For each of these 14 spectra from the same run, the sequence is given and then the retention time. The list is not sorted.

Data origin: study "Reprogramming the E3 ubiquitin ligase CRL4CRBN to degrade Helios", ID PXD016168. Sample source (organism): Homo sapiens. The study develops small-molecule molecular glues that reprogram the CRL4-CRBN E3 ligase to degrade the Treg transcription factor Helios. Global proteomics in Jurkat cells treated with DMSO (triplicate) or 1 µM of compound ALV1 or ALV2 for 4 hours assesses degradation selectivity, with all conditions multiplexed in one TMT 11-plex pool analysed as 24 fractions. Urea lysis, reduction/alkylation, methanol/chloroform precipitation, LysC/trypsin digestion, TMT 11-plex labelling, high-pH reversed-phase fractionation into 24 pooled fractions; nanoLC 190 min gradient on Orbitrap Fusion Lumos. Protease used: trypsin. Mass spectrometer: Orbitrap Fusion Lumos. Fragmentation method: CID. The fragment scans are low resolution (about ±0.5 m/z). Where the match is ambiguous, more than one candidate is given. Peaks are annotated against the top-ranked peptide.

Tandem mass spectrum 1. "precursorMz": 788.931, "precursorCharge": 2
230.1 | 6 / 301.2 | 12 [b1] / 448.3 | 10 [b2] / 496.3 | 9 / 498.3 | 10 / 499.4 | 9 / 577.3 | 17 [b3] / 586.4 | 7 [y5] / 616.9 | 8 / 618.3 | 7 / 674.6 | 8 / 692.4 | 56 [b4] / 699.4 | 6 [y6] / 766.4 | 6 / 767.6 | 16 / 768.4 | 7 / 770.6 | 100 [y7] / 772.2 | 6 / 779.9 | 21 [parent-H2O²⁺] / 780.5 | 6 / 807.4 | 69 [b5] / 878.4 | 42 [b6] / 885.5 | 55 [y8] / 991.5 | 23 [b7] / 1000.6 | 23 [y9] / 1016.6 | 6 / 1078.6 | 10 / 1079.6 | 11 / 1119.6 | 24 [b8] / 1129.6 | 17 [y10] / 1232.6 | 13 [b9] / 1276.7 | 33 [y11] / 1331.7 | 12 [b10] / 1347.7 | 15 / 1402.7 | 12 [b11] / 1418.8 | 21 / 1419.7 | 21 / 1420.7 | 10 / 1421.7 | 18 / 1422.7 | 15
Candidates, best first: {"[+229.1629]-AFEDDAIQLVAR": "firm"}
Eluted at 142.6 min

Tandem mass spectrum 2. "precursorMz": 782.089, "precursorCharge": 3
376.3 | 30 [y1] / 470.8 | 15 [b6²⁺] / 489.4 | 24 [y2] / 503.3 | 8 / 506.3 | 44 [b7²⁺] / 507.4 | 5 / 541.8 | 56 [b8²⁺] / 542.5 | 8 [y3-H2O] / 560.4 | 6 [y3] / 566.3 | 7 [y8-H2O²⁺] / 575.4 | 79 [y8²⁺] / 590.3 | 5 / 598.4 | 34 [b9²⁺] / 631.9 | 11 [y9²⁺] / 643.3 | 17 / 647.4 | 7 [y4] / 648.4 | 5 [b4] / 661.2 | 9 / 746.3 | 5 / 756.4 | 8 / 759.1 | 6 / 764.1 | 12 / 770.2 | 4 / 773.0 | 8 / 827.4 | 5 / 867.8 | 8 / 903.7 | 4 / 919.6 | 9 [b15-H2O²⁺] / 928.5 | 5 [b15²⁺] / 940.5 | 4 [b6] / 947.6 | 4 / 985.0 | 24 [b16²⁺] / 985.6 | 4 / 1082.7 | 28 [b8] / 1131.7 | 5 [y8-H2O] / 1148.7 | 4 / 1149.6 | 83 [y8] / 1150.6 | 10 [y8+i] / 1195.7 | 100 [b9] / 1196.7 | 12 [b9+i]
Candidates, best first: {"[+229.1629]-LASFYEAAIPEM[+15.9949]ESAIK[+229.1629]": "firm"}
Eluted at 185.5 min

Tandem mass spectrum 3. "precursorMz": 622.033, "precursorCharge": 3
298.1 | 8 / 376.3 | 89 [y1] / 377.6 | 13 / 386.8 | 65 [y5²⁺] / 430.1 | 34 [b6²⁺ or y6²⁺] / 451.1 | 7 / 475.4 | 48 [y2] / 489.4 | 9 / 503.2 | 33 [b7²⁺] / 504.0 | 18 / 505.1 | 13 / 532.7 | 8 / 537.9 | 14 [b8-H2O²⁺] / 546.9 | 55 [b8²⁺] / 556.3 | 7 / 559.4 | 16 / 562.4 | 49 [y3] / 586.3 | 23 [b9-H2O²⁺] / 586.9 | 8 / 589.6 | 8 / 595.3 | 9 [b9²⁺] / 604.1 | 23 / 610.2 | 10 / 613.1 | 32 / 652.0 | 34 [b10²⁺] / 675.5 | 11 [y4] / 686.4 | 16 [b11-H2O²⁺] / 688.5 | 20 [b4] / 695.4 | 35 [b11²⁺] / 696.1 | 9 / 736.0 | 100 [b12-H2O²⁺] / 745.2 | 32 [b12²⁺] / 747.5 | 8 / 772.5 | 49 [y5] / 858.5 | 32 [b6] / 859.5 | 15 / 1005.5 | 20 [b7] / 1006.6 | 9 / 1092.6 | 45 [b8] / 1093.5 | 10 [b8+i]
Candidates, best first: {"[+229.1629]-EETVGIFSPLSVK[+229.1629]": "firm"}
Eluted at 174.9 min

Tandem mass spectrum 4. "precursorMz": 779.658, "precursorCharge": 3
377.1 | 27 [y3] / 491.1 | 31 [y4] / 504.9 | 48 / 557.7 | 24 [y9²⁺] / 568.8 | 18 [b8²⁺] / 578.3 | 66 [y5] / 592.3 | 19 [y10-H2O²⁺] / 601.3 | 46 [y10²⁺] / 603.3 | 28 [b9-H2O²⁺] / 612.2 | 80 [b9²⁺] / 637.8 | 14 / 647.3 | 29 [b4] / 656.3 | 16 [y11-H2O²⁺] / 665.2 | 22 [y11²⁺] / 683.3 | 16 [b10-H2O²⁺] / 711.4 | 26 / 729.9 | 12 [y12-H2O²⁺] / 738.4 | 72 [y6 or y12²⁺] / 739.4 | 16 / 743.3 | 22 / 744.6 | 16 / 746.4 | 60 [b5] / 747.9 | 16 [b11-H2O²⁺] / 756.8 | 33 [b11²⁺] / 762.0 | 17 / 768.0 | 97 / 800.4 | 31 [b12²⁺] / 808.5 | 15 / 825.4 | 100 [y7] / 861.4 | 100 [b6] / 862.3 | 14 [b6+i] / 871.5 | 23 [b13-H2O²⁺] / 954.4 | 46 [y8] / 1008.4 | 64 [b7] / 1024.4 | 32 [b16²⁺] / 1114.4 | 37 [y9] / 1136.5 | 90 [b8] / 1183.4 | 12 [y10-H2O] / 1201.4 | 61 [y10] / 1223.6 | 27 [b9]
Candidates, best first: {"[+229.1629]-SQSDVDFQSC[+57.0215]ESC[+57.0215]SNSDR": "firm"}
Eluted at 22.3 min

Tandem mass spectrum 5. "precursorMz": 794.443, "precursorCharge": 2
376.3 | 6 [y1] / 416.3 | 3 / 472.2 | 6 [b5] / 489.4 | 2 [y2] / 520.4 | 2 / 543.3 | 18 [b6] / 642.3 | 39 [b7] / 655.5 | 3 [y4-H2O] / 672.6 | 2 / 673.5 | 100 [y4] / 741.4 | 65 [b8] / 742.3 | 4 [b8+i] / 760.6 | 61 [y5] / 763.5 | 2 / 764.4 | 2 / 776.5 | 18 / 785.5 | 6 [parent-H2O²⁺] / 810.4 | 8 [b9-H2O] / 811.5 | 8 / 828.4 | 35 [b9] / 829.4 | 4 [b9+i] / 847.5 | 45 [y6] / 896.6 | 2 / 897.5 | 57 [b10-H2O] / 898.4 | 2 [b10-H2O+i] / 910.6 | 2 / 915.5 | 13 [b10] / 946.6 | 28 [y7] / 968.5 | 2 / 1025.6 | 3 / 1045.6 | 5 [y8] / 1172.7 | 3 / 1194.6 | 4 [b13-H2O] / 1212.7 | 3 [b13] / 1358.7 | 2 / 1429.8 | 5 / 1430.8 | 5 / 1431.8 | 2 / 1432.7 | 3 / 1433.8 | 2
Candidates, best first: {"[+42.0106]-AASEAAVVSSPSLK[+229.1629]": "firm"}
Eluted at 97.2 min

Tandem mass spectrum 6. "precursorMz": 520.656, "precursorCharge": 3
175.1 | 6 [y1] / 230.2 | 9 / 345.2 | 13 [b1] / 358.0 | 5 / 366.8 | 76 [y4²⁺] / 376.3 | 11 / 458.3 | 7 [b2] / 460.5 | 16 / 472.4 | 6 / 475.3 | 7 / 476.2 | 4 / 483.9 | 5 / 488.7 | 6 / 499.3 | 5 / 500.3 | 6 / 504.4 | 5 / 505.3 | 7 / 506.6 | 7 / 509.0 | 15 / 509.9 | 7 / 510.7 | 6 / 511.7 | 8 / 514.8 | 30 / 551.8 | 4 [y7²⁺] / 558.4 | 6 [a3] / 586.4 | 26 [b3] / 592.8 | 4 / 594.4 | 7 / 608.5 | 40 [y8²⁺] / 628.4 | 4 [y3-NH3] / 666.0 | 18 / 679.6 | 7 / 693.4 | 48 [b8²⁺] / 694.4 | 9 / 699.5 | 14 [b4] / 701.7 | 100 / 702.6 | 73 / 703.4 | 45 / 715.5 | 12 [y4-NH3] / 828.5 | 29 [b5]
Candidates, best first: {"[+229.1629]-DLQIESLK[+229.1629]R": "firm"}
Eluted at 73.0 min

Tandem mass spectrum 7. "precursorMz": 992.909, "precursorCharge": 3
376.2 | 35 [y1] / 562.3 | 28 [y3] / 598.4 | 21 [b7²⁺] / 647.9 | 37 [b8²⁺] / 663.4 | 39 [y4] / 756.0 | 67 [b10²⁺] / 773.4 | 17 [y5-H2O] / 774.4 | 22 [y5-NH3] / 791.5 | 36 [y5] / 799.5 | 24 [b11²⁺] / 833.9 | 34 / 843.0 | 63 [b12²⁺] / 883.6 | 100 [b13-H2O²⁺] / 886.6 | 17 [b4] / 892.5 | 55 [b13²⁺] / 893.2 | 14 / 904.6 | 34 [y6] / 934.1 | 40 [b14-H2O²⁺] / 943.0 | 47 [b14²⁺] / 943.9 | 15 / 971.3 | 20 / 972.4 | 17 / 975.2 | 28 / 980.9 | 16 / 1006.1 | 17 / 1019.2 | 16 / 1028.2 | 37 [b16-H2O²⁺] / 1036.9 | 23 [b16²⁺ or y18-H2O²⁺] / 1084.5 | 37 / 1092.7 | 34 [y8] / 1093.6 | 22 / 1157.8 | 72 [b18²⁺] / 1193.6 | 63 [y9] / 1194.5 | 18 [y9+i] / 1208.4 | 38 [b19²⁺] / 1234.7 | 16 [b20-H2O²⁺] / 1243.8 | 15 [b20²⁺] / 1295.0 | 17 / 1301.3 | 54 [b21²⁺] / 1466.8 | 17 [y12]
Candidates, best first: {"[+229.1629]-ADIK[+229.1629]PVIVTDSSVTTSLQTADK[+229.1629]": "firm"}
Eluted at 146.8 min

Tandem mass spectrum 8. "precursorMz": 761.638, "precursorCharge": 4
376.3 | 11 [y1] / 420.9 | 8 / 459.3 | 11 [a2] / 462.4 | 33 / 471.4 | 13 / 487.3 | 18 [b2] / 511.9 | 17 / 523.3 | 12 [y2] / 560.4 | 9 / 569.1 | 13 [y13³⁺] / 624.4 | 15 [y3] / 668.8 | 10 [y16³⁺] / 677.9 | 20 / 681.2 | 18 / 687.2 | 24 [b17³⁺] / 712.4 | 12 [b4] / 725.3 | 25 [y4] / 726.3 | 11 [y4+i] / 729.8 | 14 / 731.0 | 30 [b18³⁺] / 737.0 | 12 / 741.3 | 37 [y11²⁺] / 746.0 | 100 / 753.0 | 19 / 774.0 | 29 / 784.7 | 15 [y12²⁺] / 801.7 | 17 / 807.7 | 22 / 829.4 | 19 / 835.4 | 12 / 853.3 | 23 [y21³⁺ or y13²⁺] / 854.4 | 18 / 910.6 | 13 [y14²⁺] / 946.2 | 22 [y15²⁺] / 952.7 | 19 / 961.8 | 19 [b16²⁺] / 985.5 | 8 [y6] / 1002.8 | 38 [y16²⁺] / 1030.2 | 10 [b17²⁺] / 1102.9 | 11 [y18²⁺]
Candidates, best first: {"[+229.1629]-EQPQQTVIADHSLSASHMETTM[+15.9949]K[+229.1629]": "firm"}
Eluted at 52.5 min

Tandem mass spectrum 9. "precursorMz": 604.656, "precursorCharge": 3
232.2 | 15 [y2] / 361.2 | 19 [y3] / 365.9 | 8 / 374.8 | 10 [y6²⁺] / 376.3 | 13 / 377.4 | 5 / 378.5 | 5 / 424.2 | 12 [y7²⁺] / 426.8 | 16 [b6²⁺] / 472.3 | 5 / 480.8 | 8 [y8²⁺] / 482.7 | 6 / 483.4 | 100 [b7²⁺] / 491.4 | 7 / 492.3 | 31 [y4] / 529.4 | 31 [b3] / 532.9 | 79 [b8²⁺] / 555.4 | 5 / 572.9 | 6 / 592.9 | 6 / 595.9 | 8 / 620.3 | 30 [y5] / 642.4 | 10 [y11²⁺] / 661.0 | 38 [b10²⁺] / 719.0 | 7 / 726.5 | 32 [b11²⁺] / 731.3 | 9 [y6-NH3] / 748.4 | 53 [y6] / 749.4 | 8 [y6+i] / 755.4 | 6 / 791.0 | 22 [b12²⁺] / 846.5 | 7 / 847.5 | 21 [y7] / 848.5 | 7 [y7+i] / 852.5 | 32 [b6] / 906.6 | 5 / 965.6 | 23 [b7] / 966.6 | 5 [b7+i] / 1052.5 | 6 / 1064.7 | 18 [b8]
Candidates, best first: {"[+229.1629]-GELPPELVQQMEGR": "firm"}
Eluted at 135.4 min

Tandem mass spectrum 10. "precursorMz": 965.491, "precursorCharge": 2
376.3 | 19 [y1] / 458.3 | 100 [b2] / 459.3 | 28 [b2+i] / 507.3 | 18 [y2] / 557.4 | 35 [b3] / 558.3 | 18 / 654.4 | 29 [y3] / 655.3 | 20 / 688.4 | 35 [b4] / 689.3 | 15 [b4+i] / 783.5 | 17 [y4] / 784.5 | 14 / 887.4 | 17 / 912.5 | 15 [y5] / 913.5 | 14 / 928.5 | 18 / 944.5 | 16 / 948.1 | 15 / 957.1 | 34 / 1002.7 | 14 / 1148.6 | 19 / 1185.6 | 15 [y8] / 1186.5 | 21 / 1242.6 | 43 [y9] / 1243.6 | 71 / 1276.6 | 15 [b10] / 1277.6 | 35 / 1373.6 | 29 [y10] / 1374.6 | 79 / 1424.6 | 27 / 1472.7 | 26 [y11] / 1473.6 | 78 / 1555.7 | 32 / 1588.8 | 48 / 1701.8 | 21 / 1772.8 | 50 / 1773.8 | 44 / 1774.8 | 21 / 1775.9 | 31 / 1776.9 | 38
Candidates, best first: {"[+229.1629]-IDVMGGSEEEFMK[+229.1629]": "firm"}
Eluted at 149.4 min

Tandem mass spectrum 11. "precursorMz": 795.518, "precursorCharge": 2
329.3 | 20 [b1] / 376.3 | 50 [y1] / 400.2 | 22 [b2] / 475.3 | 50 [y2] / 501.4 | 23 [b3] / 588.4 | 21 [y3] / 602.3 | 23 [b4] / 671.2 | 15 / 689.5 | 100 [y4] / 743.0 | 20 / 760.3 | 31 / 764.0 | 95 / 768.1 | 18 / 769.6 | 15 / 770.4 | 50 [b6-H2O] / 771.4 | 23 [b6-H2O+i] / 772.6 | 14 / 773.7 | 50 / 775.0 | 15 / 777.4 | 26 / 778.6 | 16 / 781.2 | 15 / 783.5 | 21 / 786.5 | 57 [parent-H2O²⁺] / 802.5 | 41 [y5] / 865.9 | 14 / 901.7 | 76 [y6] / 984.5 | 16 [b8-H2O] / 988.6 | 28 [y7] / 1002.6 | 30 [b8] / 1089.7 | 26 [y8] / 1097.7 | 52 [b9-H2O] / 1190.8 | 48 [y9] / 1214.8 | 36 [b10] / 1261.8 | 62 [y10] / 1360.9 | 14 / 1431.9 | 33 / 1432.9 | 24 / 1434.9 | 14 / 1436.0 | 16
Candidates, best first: {"[+229.1629]-VATTSVITIVK[+229.1629]": "firm"}
Eluted at 141.2 min

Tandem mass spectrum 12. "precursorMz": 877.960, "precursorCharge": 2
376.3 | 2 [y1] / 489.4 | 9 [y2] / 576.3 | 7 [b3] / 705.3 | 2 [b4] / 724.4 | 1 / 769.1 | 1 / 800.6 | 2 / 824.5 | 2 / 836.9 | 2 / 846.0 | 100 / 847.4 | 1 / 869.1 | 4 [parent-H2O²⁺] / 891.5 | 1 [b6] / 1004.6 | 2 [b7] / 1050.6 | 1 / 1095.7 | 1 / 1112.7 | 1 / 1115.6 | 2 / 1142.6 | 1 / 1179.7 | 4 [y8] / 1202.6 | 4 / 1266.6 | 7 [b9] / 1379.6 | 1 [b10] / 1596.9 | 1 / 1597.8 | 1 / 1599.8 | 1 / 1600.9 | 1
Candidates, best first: {"[+229.1629]-AC[+57.0215]DESVLM[+15.9949]DLK[+229.1629]": "firm"}
Eluted at 112.3 min

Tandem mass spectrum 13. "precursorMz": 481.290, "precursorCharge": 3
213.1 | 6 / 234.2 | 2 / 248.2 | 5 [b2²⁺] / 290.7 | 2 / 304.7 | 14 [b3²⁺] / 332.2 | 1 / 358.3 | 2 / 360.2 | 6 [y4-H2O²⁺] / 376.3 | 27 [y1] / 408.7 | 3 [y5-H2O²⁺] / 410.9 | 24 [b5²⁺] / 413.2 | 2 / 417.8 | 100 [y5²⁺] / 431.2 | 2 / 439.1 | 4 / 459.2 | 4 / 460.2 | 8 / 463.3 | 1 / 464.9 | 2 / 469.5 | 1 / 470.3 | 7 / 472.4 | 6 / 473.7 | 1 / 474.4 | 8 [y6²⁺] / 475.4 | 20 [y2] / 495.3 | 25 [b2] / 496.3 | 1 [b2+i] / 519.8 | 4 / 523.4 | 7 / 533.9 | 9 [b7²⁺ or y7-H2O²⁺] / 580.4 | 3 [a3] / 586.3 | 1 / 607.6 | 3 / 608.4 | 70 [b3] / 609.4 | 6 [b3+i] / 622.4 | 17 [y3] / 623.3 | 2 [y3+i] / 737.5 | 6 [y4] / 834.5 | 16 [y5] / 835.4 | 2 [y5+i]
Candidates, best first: {"[+229.1629]-QHLPDFVK[+229.1629]": "firm"}
Eluted at 72.8 min

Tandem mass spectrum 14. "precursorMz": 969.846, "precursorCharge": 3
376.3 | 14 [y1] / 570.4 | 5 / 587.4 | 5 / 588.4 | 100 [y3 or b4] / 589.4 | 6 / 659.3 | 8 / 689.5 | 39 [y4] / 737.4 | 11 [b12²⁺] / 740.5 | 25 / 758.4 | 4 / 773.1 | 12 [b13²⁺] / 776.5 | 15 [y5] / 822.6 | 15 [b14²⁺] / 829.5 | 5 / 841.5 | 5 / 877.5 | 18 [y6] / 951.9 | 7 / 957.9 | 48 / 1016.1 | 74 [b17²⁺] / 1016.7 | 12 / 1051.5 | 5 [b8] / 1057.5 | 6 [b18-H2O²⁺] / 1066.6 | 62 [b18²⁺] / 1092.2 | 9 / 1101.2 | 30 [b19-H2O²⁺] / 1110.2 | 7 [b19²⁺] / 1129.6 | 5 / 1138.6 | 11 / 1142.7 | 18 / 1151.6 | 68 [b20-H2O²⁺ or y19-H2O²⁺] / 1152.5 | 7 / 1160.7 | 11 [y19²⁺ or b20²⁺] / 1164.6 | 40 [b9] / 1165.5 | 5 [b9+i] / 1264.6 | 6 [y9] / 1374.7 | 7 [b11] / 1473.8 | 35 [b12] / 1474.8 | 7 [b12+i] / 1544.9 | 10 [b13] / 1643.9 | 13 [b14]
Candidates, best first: {"[+229.1629]-AISSSSC[+57.0215]ELPLVAVC[+57.0215]QVTSTPDK[+229.1629]": "firm"}
Eluted at 176.5 min